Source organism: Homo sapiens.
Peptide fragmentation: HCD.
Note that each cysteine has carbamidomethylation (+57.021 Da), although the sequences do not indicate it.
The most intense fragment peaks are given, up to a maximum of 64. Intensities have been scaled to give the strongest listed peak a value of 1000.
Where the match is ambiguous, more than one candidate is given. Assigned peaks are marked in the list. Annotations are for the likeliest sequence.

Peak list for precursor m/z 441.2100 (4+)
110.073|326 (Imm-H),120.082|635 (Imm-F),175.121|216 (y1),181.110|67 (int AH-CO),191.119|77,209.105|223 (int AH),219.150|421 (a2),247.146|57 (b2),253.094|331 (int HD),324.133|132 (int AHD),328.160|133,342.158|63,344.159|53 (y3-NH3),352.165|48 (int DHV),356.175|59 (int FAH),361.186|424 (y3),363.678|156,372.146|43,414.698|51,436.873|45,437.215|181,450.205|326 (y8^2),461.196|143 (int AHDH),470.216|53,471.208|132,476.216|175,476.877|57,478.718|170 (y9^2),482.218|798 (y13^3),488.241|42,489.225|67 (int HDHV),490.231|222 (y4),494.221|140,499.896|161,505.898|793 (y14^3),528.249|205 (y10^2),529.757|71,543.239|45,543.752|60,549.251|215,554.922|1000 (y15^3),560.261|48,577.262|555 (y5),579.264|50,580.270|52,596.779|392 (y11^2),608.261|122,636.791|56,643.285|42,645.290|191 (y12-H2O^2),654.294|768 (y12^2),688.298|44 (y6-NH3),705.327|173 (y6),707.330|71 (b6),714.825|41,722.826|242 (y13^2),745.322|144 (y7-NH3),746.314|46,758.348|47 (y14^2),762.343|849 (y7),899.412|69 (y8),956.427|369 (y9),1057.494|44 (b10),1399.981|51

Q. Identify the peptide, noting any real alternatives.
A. VFAHDHVGHGQSEGER - almost certain

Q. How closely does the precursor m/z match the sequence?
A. With a calculated m/z of 441.2067, the error comes to +7.4 ppm.

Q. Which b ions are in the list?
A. b2, b6 and b10.

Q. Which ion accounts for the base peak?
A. The peak at m/z 554.922 is y15^3: the last 15 residues (FAHDHVGHGQSEGER), charge 3+.